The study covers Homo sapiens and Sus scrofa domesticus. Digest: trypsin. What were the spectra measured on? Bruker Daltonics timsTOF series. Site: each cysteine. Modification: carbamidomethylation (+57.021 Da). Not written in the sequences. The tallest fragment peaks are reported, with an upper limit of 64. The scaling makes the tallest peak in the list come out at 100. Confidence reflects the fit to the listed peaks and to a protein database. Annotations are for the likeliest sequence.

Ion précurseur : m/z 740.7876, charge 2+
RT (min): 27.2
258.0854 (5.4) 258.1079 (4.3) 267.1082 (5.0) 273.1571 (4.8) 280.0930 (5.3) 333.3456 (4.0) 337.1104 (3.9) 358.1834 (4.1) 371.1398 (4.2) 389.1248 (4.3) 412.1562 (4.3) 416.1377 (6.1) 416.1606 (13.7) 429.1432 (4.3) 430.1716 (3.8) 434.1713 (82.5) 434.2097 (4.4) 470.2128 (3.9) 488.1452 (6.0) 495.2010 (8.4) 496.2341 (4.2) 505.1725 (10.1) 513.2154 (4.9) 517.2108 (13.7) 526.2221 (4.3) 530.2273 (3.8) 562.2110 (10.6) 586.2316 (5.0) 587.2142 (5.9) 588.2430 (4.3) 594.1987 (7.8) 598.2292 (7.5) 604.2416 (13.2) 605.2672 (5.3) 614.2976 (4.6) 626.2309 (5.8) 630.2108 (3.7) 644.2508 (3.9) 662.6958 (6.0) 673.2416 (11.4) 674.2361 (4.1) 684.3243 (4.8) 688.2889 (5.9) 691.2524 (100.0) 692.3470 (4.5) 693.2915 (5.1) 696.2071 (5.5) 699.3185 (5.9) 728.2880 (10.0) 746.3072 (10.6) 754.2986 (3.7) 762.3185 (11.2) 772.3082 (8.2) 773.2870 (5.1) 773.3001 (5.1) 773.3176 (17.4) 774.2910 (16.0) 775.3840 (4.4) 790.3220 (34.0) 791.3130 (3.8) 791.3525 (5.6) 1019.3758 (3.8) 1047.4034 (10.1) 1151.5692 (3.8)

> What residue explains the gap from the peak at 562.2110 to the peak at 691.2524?
The observed gap, 129.0414, agrees with the residue mass of glutamate (E), 129.0426.

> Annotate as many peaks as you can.
280.0930 [y(2)], 434.1713 [y(4)], 594.1987 [y(5)], 562.2110 [b(4)], 691.2524 [b(5)], 790.3220 [b(6)], 1047.4034 [b(8)], 416.1606 [y(4)-H2O], 416.1377 [b(3)-H2O], 673.2416 [b(5)-H2O], 772.3082 [b(6)-H2O], 773.2870 [b(6)-NH3], 258.1079 [internal QE], 505.1725 [internal SCQE], 513.2154 [internal PCPGT], 517.2108 [internal CQEV]

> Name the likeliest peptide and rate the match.
* WSCQEVPCPGTC: 99%

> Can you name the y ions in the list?
y2, y4 and y5.